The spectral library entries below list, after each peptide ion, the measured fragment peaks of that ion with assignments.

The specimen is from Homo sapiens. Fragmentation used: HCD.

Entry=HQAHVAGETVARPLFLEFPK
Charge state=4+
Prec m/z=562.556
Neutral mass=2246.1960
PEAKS
110.072 : 301 "immonium H", 120.081 : 433 "immonium F", 129.102 : 134 "y(1)-H2O", 130.086 : 38 "y(1)-NH3", 143.118 : 38, 147.113 : 127 "y(1)", 155.092 : 36, 209.104 : 35 "int. AH"
223.616 : 369, 226.155 : 176 "y(2)-H2O", 237.614 : 537 "b(4)(2+)", 244.165 : 742 "y(2)", 249.098 : 50 "b(2)-NH3", 266.125 : 172 "b(2)", 273.151 : 115, 287.148 : 407 "b(5)(2+)"
319.151 : 82 "b(3)-H2O", 322.667 : 212 "b(6)(2+)", 337.161 : 149 "b(3)", 351.177 : 79 "b(7)(2+)", 365.157 : 175, 391.235 : 181 "y(3)", 415.698 : 89 "b(8)(2+)", 419.886 : 36 "b(12)(3+)"
446.226 : 161 "a(4)", 457.218 : 69 "b(9)-H2O(2+)", 466.224 : 52 "b(9)(2+)", 474.221 : 999 "b(4)", 538.954 : 61 "b(15)(3+)", 545.292 : 41 "a(5)", 553.347 : 72, 554.353 : 75
558.053 : 47 "precursor-H2O(4+)", 573.287 : 74 "b(5)", 609.357 : 63 "y(10)(2+)", 614.328 : 36, 658.889 : 90 "y(11)(2+)", 686.423 : 43, 698.372 : 51, 709.414 : 174 "y(12)(2+)"
731.396 : 34, 734.395 : 63 "b(14)(2+)", 773.934 : 46 "y(13)(2+)", 774.435 : 52 "y(13)(2+) iso1", 793.941 : 43, 802.446 : 477 "y(14)(2+)", 807.929 : 199 "b(15)(2+)", 827.474 : 43
828.957 : 38 "y(15)-H2O(2+)", 837.964 : 505 "y(15)(2+)", 844.477 : 45, 864.471 : 102 "b(16)(2+)", 887.497 : 61 "y(16)(2+)", 928.990 : 188 "b(17)(2+)", 990.566 : 53 "y(8)", 1027.590 : 60
1042.566 : 34, 1174.664 : 36, 1213.658 : 131, 1284.696 : 141, 1332.734 : 45, 1360.727 : 103, 1403.777 : 39, 1431.763 : 105
//
Reliability: high, 99%

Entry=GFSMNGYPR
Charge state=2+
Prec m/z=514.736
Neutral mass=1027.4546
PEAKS
112.087 : 19 "immonium R-NH3", 115.087 : 34, 120.081 : 821 "immonium F", 125.071 : 22, 127.087 : 37, 129.102 : 98, 136.076 : 89 "immonium Y", 140.082 : 45
143.082 : 235, 155.082 : 34, 157.109 : 17 "y(1)-H2O", 158.092 : 48 "y(1)-NH3", 172.072 : 22 "int. NG", 173.056 : 22, 173.074 : 25, 173.128 : 24
175.119 : 217 "y(1)", 177.102 : 999 "a(2)", 191.085 : 160 "int. SM-CO", 201.070 : 18 "int. SM-H2O", 201.123 : 33, 205.097 : 278 "b(2)", 212.139 : 55, 215.117 : 17
217.098 : 21 "int. FS-H2O", 219.080 : 52 "int. SM", 219.113 : 27, 235.107 : 35 "int. FS", 243.113 : 18, 245.094 : 18, 246.092 : 17 "int. MN", 246.123 : 18
247.108 : 32, 254.161 : 26 "y(2)-H2O", 255.145 : 345 "y(2)-NH3", 257.092 : 21, 271.176 : 23, 272.172 : 404 "y(2)", 274.119 : 215 "b(3)-H2O", 292.129 : 230 "b(3)"
312.134 : 29, 315.111 : 44, 329.160 : 114, 330.169 : 17, 335.135 : 32 "int. NGY", 347.172 : 18, 418.210 : 17 "y(3)-NH3", 426.177 : 18
435.235 : 101 "y(3)", 470.311 : 23, 484.790 : 21, 492.257 : 581 "y(4)", 520.183 : 18 "b(5)-NH3", 571.248 : 19, 572.247 : 26, 588.287 : 18
589.273 : 227 "y(5)-NH3", 606.299 : 804 "y(5)", 720.316 : 36 "y(6)-NH3", 737.340 : 229 "y(6)", 806.361 : 33 "y(7)-H2O", 807.350 : 52 "y(7)-NH3", 824.372 : 417 "y(7)", 872.401 : 20
//
Reliability: high, 99%

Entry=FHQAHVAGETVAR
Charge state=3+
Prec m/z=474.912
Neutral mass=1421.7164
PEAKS
110.072 : 219 "immonium H", 120.081 : 163 "immonium F", 143.118 : 31 "int. VA-CO", 166.061 : 81, 171.113 : 57 "int. VA", 173.128 : 23, 175.119 : 114 "y(1)", 182.092 : 18
209.103 : 22 "int. AH", 212.118 : 25, 223.617 : 66, 237.135 : 23 "int. HV", 237.614 : 83, 246.156 : 20 "y(2)", 257.139 : 88 "a(2)", 266.126 : 22 "int. HQ"
268.109 : 99, 285.134 : 335 "b(2)", 287.148 : 86, 288.638 : 30, 297.151 : 365, 308.174 : 22 "int. AHV", 311.148 : 497 "b(5)(2+)", 320.135 : 20
322.667 : 32, 337.162 : 117 "int. HQA", 345.224 : 66 "y(3)", 346.684 : 112, 360.683 : 147 "b(6)(2+)", 365.156 : 70, 389.006 : 28, 396.200 : 35 "b(7)(2+)"
413.192 : 79 "b(3)", 419.202 : 19, 424.711 : 18 "b(8)(2+)", 425.890 : 275 "y(12)(3+)", 431.565 : 27, 438.841 : 21, 440.213 : 20, 446.273 : 198 "y(4)"
456.853 : 21, 463.567 : 32, 464.962 : 65, 469.241 : 61 "precursor-NH3(3+)", 470.255 : 88 "y(9)(2+)", 470.751 : 63, 484.231 : 74 "b(4)", 493.840 : 61
502.211 : 19, 505.773 : 20 "y(10)(2+)", 534.895 : 18, 560.795 : 111 "y(11)-H2O(2+)", 561.295 : 125 "y(11)-NH3(2+)", 569.801 : 81 "y(11)(2+)", 575.312 : 82 "y(5)", 593.290 : 139 "a(5)"
597.816 : 22, 598.818 : 27, 621.287 : 352 "b(5)", 632.335 : 653 "y(6)", 638.333 : 81 "y(12)(2+)", 703.372 : 999 "y(7)", 802.440 : 185 "y(8)", 939.504 : 59 "y(9)"
//
Reliability: high, 99%

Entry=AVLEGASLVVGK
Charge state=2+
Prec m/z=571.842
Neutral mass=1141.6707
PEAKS
110.072 : 161, 120.081 : 120, 129.102 : 178 "y(1)-H2O", 130.086 : 75 "y(1)-NH3", 136.076 : 26, 143.081 : 47, 143.118 : 999 "a(2)", 147.112 : 85 "y(1)"
155.081 : 25, 169.134 : 28, 171.113 : 712 "b(2)", 173.128 : 136 "int. SL-CO", 175.119 : 53, 185.164 : 85 "int. VL-CO", 186.123 : 84 "y(2)-H2O", 187.108 : 66 "y(2)-NH3"
197.128 : 58, 201.087 : 27, 201.106 : 28, 201.123 : 132 "int. SL", 204.134 : 260 "y(2)", 213.159 : 63 "int. VL", 215.139 : 431 "int. LE-CO", 239.175 : 150
243.134 : 363 "int. LE", 251.150 : 53, 258.145 : 72, 272.161 : 58 "int. ASL", 276.156 : 43, 282.181 : 54 "int. SLV-H2O", 284.197 : 212 "b(3)", 300.155 : 92 "int. LEG"
300.191 : 50 "int. SLV", 303.202 : 399 "y(3)", 311.171 : 85, 329.183 : 67 "int. GASL", 339.203 : 58, 359.138 : 46, 371.229 : 51 "int. ASLV", 377.149 : 55
400.255 : 59, 402.270 : 208 "y(4)", 410.239 : 51, 422.201 : 79, 428.251 : 123, 438.269 : 67, 440.214 : 59, 509.306 : 49
515.355 : 49 "y(5)", 516.293 : 38, 524.218 : 71, 527.317 : 63 "y(11)-H2O(2+)", 534.230 : 70, 539.281 : 108, 602.388 : 166 "y(6)", 633.299 : 26
673.425 : 67 "y(7)", 730.445 : 848 "y(8)", 738.313 : 74, 814.418 : 49, 841.477 : 75 "y(9)-H2O", 859.489 : 282 "y(9)", 862.369 : 81, 972.567 : 158 "y(10)"
//
Reliability: high, 99%

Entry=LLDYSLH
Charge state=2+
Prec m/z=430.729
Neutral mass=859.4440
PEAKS
110.071 : 300 "immonium H", 120.081 : 30, 129.102 : 11, 136.076 : 42 "immonium Y", 156.077 : 999 "y(1)", 173.128 : 10 "int. SL-CO", 199.180 : 946 "a(2)", 201.123 : 14 "int. SL"
208.953 : 99, 210.950 : 47, 227.175 : 120 "b(2)", 229.118 : 14 "int. LD", 251.103 : 104 "int. YS", 251.149 : 50 "y(2)-H2O", 269.160 : 181 "y(2)", 279.098 : 83 "int. DY"
302.160 : 10, 342.202 : 33 "b(3)", 348.119 : 231 "int. DYS-H2O", 356.192 : 130 "y(3)", 366.129 : 112 "int. DYS", 411.223 : 13, 461.198 : 51, 473.252 : 11
479.214 : 14 "int. LDYS", 501.244 : 28 "y(4)-H2O", 519.255 : 163 "y(4)", 588.281 : 29, 616.274 : 46 "y(5)-H2O", 617.266 : 10, 634.178 : 12, 634.282 : 287 "y(5)"
747.366 : 95 "y(6)"
//
Reliability: high, 99%